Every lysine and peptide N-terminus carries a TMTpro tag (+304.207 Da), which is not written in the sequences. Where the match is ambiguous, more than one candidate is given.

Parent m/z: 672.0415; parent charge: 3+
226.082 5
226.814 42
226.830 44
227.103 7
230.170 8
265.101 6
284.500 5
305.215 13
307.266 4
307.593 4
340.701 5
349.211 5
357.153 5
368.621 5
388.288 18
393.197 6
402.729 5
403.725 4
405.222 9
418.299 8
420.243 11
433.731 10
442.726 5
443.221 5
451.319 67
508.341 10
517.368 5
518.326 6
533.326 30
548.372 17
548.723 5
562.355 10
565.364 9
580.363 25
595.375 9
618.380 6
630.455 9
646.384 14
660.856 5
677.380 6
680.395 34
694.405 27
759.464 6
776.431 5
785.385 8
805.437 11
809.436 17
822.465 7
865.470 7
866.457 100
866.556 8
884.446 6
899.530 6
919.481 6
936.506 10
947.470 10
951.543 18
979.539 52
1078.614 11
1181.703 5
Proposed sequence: DLFEGLVNQNEK (confidence 0.99)
Modifications: only the fixed ones
Calculated mass: 2013.1028 Da
Mass error: -0.1 ppm
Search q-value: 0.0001
Neutral mass: 2013.103 Da
Order not fixed by the main ion series: none
Ions assigned:
mz,ion
305.215,tag ion
357.153,NQN internal
402.729,y(4)-H2O^2
420.243,b(1)
451.319,y(1)
533.326,b(2)
562.355,y(2)-H2O
580.363,y(2)
677.380,y(3)-NH3
680.395,b(3)
694.405,y(3)
805.437,y(4)-NH3
809.436,b(4)
822.465,y(4)
866.457,b(5)
919.481,y(5)-NH3
936.506,y(5)
951.543,a(6)
979.539,b(6)
1078.614,b(7)

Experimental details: The protein sample was treated with trypsin for digestion. Note that the instrument was Orbitrap Fusion Lumos.